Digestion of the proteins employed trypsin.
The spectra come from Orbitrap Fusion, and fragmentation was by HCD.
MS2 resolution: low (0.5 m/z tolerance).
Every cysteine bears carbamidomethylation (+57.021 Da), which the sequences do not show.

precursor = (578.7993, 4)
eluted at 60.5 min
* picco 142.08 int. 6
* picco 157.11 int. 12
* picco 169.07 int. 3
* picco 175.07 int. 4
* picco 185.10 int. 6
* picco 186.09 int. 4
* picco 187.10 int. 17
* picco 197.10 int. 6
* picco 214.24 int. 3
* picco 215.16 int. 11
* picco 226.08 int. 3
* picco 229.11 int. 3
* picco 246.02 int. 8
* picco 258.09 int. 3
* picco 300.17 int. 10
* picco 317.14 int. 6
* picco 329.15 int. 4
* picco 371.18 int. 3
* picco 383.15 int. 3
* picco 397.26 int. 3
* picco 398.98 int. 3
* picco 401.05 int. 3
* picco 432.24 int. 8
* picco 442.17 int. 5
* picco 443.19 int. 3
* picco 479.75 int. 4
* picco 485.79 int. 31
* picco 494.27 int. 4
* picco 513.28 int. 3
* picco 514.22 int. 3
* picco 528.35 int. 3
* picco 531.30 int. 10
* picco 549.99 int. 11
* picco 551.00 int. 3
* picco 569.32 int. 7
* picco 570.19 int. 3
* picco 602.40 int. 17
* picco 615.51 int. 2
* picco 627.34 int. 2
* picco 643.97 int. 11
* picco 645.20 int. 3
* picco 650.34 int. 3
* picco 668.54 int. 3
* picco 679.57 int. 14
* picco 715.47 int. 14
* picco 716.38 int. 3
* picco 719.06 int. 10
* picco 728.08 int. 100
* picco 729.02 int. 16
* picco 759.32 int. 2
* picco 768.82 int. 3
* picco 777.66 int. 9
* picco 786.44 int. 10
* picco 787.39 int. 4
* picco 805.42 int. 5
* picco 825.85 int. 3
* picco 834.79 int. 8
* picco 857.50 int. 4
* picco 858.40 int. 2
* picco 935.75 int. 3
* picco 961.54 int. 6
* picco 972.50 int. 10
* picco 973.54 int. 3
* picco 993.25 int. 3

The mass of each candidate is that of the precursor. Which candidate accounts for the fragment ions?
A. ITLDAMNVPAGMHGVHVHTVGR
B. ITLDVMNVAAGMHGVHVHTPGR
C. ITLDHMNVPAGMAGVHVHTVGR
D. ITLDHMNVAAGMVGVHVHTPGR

It's A: ITLDAMNVPAGMHGVHVHTVGR.

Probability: 99%
Fragment annotation:
728.08 y(14)++
485.79 y(14)+++
187.10 a(2)
679.57 y(13)++
157.11 y(1)-H2O
549.99 y(10)++
643.97 y(12)++
215.16 b(2)
300.17 a(3)
719.06 y(14)-H2O++
777.66 y(15)++
834.79 y(16)++
432.24 y(4)
569.32 y(5)
961.54 y(9)
197.10 b(2)-H2O
805.42 y(7)
175.07 y(1)
668.54 y(6)
650.34 y(6)-H2O
570.19 y(5) 13C
759.32 b(7)
627.34 b(6)-H2O
615.51 y(11)++